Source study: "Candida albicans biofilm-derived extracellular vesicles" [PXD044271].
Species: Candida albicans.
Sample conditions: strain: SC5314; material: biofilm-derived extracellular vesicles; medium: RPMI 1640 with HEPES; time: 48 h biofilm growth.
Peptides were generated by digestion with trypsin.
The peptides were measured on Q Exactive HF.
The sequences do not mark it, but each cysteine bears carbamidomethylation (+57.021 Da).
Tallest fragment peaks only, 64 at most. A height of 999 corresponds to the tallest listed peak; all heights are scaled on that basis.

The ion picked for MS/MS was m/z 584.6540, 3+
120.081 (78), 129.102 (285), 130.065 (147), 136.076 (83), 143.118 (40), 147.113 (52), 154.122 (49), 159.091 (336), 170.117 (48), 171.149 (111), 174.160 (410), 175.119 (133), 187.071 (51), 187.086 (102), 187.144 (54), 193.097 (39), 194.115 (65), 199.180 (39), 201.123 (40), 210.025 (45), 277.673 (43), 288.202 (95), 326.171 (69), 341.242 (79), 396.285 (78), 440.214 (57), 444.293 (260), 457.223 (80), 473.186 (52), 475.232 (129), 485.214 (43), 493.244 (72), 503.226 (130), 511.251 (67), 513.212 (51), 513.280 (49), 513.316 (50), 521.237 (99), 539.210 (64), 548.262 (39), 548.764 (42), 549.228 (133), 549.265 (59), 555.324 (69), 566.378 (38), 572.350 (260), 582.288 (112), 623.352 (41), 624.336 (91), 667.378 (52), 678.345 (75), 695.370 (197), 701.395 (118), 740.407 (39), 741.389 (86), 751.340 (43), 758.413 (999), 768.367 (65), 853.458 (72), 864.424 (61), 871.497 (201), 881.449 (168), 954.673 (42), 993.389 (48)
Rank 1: IPEVNAAWLGEQGVIR
ID confidence: very strong
Other possibilities: none close
Mods: none
Calculated monoisotopic mass: 1750.9366 Da
Precursor mass error: +2.0 ppm
Intensity explained: 53%
Bonds covered: 9 of 15
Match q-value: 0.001
Precursor neutral mass: 1750.940 Da
Explained peaks:
120.081 78 ?
129.102 285 ?
130.065 147 ?
136.076 83 ?
143.118 40 ?
147.113 52 ?
154.122 49 ?
159.091 336 W immonium
170.117 48 ?
171.149 111 ?
174.160 410 ?
175.119 133 y1
187.071 51 int(GE)
187.086 102 ?
187.144 54 ?
193.097 39 ?
194.115 65 ?
199.180 39 ?
201.123 40 ?
210.025 45 ?
277.673 43 ?
288.202 95 y2
326.171 69 int(PEV)
341.242 79 ?
396.285 78 ?
440.214 57 int(PEVN)
444.293 260 y4
457.223 80 ?
473.186 52 ?
475.232 129 ?
485.214 43 ?
493.244 72 ?
503.226 130 ?
511.251 67 int(PEVNA)
513.212 51 ?
513.280 49 ?
513.316 50 ?
521.237 99 ?
539.210 64 ?
548.262 39 ?
548.764 42 ?
549.228 133 ?
549.265 59 ?
555.324 69 y5-17
566.378 38 ?
572.350 260 y5
582.288 112 int(PEVNAA)
623.352 41 ?
624.336 91 b6
667.378 52 a7
678.345 75 b7-17
695.370 197 b7
701.395 118 y6
740.407 39 y7-18
741.389 86 y7-17
751.340 43 ?
758.413 999 y7
768.367 65 ?
853.458 72 a8
864.424 61 b8-17
871.497 201 y8
881.449 168 b8
954.673 42 ?
993.389 48 ?